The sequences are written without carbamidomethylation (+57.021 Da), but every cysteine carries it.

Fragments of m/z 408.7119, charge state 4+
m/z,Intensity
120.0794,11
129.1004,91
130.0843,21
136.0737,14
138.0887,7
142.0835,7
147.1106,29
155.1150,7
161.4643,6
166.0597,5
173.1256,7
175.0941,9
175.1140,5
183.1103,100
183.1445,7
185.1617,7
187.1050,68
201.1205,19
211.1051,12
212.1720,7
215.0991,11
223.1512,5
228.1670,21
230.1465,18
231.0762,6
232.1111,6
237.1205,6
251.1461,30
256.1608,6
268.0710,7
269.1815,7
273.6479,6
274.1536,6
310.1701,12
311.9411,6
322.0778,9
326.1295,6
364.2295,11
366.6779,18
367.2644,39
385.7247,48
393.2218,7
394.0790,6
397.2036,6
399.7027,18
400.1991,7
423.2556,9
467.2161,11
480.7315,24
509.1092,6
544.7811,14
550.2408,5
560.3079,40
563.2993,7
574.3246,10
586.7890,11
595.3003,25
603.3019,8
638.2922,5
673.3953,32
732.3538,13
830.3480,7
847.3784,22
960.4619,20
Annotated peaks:
147.1106  y1
138.0887  y2++
273.6479  y4++
732.3538  y6
366.6779  y6++
847.3784  y7
960.4619  y8
480.7315  y8++
544.7811  y9++
595.3003  y10++
397.2036  y10+++
393.2218  b7++
129.1004  y1-H2O
130.0843  y1-NH3
830.3480  y7-NH3
586.7890  y10-NH3++
211.1051  b2-H2O
326.1295  b3-H2O
201.1205  a2
Call: EVDVTKLDGEDRQK
Posterior probability: 0.98
Other possibilities: nothing close
Modified residues: none; Chemical formula: C67H114N20O27; Monoisotopic mass: 1630.8162 Da; Cleavages seen: 8 of 13; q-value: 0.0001; Precursor neutral mass: 1630.818 Da

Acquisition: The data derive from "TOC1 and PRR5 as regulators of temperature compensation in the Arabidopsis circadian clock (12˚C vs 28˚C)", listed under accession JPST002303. The sample under study is from Arabidopsis thaliana. Digestion protease: trypsin. The fragmentation method was HCD, and the measurements were made on Orbitrap Exploris 480.